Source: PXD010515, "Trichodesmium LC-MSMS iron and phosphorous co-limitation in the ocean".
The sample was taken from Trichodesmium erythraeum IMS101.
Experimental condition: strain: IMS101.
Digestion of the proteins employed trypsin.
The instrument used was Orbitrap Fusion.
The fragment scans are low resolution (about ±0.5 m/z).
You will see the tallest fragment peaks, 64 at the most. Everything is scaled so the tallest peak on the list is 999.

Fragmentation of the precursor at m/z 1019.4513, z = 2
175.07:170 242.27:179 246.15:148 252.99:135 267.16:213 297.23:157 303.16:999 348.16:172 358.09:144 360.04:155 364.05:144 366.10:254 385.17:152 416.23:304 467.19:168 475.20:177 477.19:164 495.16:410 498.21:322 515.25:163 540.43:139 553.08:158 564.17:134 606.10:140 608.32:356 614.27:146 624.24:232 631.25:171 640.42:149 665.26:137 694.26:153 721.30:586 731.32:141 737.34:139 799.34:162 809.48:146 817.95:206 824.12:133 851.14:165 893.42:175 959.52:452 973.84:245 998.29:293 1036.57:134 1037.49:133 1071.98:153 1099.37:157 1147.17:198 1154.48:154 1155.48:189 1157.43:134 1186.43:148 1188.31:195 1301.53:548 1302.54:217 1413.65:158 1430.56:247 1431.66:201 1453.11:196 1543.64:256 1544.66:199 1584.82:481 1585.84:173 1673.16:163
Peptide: IDHELEFTC[+57.0215]GDFVGDQR (confidence 99%)
Chemical formula: C87H128N24O31S; Calculated monoisotopic mass: 2036.8898 Da; Matched intensity: 40%; Bond coverage: 10 of 16; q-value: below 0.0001; Residues whose order the peaks leave open: I1-H3, T8-C9, G10-D11, F12-V13, G14-D15
Fragment ions: 175.07 y(1), 303.16 y(2), 348.16 b(3)-H2O, 366.10 b(3), 467.19 a(4), 475.20 y(4), 477.19 b(4)-H2O, 495.16 b(4), 608.32 b(5), 721.30 y(6), 737.34 b(6), 893.42 y(8), 1154.48 y(10), 1301.53 y(11), 1302.54 y(11) M+1, 1430.56 y(12), 1431.66 y(12) M+1, 1543.64 y(13), 1544.66 y(13) M+1